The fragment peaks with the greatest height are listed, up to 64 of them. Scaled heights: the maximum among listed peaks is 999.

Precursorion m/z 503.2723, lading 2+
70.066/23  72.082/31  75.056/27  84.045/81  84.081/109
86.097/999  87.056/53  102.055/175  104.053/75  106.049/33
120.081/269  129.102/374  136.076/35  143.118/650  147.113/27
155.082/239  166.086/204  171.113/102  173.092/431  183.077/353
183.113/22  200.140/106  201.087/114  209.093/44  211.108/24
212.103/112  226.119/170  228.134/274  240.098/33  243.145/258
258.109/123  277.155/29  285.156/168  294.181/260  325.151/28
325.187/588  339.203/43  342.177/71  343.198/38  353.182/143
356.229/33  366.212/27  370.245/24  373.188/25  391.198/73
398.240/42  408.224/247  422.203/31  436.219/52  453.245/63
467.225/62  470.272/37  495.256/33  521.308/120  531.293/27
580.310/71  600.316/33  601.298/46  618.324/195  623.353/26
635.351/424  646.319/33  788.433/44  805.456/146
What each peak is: 86.10 (imm. L/I), 143.12 (int(GI-CO)), 173.09 (a(2)), 635.35 (y(5)), 183.08 (b(2)-H2O), 228.13 (int(IN)), 120.08 (imm. F), 294.18 (y(2)), 243.15 (int(NK)), 408.22 (y(3)), 166.09 (y(1)), 618.32 (y(5)-NH3), 102.06 (a(1)), 285.16 (int(GIN)), 805.46 (y(7)), 353.18 (b(4)-H2O), 258.11 (b(3)), 521.31 (y(4)), 201.09 (b(2)), 84.08 (imm. K-NH3), 200.14 (int(IN-CO)), 171.11 (int(GI)), 84.05 (imm. E-H2O), 391.20 (y(3)-NH3), 342.18 (int(NLN)), 580.31 (b(6)-H2O), 467.23 (b(5)-H2O), 87.06 (imm. N), 788.43 (y(7)-NH3), 398.24 (int(GINL)), 470.27 (int(NLNK)), 240.10 (b(3)-H2O), 356.23 (int(LNK)), 277.16 (y(2)-NH3), 366.21 (y(6)-NH3++)
Possible identities:
- EAGINLNKF (prob. 99%)
Modified residues: none; Chemical formula: C45H72N12O14; Intensity explained: 74%; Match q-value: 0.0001; Source protein: Large ribosomal subunit protein bL28 (rpmB, P72851); Residues: 70-78; Taxon: Synechocystis sp.

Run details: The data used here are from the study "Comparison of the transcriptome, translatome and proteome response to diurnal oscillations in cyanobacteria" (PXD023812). Material from Synechocystis sp. PCC 6803 substr. GT-I was analysed. Sample details: strain: PCC 6803 substrain GT-I; material: cells; medium: BG-11; setting: turbidostat photobioreactor, artificial day-night light regime, 7% CO2. The digesting enzyme was trypsin. Acquisition: HCD on Q Exactive HF.